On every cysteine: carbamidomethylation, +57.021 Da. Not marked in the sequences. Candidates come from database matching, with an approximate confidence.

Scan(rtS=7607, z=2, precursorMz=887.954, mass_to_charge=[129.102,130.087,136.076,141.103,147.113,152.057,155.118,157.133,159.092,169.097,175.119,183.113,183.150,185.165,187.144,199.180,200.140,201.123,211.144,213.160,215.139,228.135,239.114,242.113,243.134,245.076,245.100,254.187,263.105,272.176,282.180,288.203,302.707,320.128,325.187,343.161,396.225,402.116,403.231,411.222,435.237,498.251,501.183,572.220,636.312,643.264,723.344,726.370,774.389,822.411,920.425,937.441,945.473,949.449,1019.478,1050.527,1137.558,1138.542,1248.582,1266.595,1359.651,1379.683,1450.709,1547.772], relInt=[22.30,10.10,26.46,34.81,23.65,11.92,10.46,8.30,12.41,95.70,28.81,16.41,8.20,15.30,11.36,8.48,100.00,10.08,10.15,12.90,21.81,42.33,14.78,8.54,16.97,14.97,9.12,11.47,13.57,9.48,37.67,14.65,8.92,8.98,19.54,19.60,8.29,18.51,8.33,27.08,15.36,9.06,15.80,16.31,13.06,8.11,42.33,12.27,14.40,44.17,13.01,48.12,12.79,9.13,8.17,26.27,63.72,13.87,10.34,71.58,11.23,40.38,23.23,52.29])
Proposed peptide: NLPAIESLDVSSNPYR - 0.99
Modified residues: none | Calculated mass: 1773.8897 Da | Matched intensity: 69% | Backbone bonds with an ion: 12 of 15 | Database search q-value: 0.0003 | Protein: ELRR (Extracellular Leucine-Rich Repeat) ONly (lron-9, O02329) | Protein positions: 444-459
Fragment annotation: 200.14 is a2; 169.10 is int PA; 1266.60 is y11; 1137.56 is y10; 1547.77 is y14; 937.44 is y8; 822.41 is y7; 228.14 is b2; 723.34 is y6; 1379.68 is y12; 282.18 is int LPA; 141.10 is int PA-CO; 175.12 is y1; 411.22 is int PAIE; 136.08 is imm Y; 1050.53 is y9; 1450.71 is y13; 215.14 is int IE-CO; 325.19 is b3; 243.13 is int IE; 183.11 is int SL-H2O; 435.24 is y3; 774.39 is y14²⁺; 636.31 is y5; 1248.58 is y11-H2O; 211.14 is int LP; 201.12 is int SL; 396.23 is b4; 183.15 is int LP-CO

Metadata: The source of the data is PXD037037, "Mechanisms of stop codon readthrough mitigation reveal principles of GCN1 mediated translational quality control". Species in the dataset: Caenorhabditis elegans and Homo sapiens. Proteins were subjected to digestion with trypsin. MS/MS on Q Exactive HF, fragmentation by HCD.